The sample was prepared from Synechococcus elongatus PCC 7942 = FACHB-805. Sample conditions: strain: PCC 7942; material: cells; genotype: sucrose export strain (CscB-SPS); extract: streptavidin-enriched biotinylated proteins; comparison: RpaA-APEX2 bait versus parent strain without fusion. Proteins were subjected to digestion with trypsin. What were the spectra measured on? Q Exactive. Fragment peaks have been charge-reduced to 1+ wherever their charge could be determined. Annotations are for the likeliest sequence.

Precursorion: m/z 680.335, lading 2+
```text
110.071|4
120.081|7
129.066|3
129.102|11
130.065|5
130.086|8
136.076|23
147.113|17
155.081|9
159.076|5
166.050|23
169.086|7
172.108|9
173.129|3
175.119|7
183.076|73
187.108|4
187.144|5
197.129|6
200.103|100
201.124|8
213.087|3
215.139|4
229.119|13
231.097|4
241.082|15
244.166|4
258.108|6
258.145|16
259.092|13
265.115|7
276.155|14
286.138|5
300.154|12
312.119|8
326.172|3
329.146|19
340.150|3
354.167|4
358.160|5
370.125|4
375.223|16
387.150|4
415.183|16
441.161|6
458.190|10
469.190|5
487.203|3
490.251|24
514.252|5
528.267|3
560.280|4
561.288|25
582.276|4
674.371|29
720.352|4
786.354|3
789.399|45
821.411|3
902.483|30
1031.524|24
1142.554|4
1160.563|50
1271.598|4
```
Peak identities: 129.102 is y1-H2O | 130.086 is y1-NH3 | 147.113 is y1 | 172.108 is a2 | 183.076 is b2-NH3 | 200.103 is b2 | 201.124 is int ID-CO | 229.119 is int ID | 231.097 is int EE-CO | 241.082 is int EE-H2O | 258.108 is int QE | 258.145 is y2-H2O | 259.092 is int EE | 276.155 is y2 | 286.138 is int ADV | 300.154 is int DLA | 312.119 is b3-NH3 | 329.146 is b3 | 340.150 is int EID-H2O | 358.160 is int EID | 375.223 is y3 | 387.150 is int QEE | 415.183 is int DLAD | 441.161 is b4-NH3 | 458.190 is b4 | 487.203 is int EEID | 490.251 is y4 | 561.288 is y5 | 674.371 is y6 | 789.399 is y7 | 902.483 is y8 | 1031.524 is y9 | 1142.554 is y10-H2O | 1160.563 is y10 | 1271.598 is y11-NH3
Proposed sequence: AQEEIDLADVEK (confidence 99%)
Modified residues: none; Elemental formula: C57H94N14O24; Calculated monoisotopic mass: 1358.6565 Da; Backbone bonds with an ion: 10 of 11; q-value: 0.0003; Precursor neutral mass: 1358.655 Da